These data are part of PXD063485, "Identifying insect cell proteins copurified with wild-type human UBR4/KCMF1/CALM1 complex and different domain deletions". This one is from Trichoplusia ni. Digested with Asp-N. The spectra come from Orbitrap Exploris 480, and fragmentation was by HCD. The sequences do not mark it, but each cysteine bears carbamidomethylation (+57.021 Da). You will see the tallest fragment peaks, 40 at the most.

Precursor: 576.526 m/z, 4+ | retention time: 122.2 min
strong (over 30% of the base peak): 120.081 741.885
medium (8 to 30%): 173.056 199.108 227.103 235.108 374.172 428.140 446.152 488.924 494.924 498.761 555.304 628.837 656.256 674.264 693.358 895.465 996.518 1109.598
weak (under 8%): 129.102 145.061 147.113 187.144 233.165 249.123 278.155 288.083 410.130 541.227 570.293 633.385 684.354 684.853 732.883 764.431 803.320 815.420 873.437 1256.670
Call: DGN[Deamidated]GTIDFPEFLTMMARKMK 98%
Modified residues: deamidation on N3
Monoisotopic mass: 2302.0796 Da
Share of listed intensity explained: 89%
Backbone bonds with an ion: 14 of 19
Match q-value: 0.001
Protein match: Calmodulin isoform X1 (LOC113505800, A0A7E5WVW2)
Protein positions: 63-82
Species: Trichoplusia ni
Fragment annotation: 120.081: immonium F; 129.102: y1-H2O; 145.061: a2; 147.113: y1; 173.056: b2; 199.108: PE-CO internal; 227.103: PE internal; 278.155: y2; 288.083: b3; 374.172: FPE internal; 428.140: b5-H2O; 446.152: b5; 494.924: y12+++; 498.761: y8++; 541.227: b6-H2O; 555.304: y9++; 628.837: y10++; 633.385: y5; 656.256: b7-H2O; 674.264: b7; 684.354: y11-H2O++; 684.853: y11-NH3++; 693.358: y11++; 732.883: y12-H2O++; 741.885: y12++; 764.431: y6; 803.320: b8-H2O; 815.420: y13++; 895.465: y7; 996.518: y8; 1109.598: y9; 1256.670: y10